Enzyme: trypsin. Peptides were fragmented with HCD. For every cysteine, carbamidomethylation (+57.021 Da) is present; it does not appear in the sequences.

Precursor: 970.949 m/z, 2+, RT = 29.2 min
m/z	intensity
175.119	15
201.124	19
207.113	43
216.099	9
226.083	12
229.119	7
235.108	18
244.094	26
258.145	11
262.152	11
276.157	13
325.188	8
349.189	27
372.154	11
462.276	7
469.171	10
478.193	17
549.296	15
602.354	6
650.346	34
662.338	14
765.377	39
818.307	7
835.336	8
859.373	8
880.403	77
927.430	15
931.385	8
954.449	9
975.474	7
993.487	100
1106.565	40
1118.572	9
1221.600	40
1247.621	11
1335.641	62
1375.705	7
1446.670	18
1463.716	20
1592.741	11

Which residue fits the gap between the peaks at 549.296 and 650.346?
A gap of 101.050 fits threonine (T), residue mass 101.048.

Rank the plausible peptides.
SFNEQNDILDDTSLSSR, probability 99%

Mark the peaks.
y1 175.119
int(SL) 201.124
a2 207.113
int(NE-CO) 216.099
int(NE-H2O) 226.083
b2 235.108
int(NE) 244.094
y2 262.152
int(NEQ) 372.154
b4 478.193
y5 549.296
y6 650.346
y7 765.377
b7-NH3 818.307
y8 880.403
y16++ 927.430
b8-NH3 931.385
y9-H2O 975.474
y9 993.487
y10 1106.565
y11 1221.600
y12 1335.641
y13-NH3 1446.670
y13 1463.716
y14 1592.741
Probable second peptide in the scan: EVEDKEEIPINELKENQTISLADEK (3+, m/z 971.83): b2 229.119, y2 276.157, y6 662.338, b7 859.373, y10 1118.572, y11 1247.621, y12 1375.705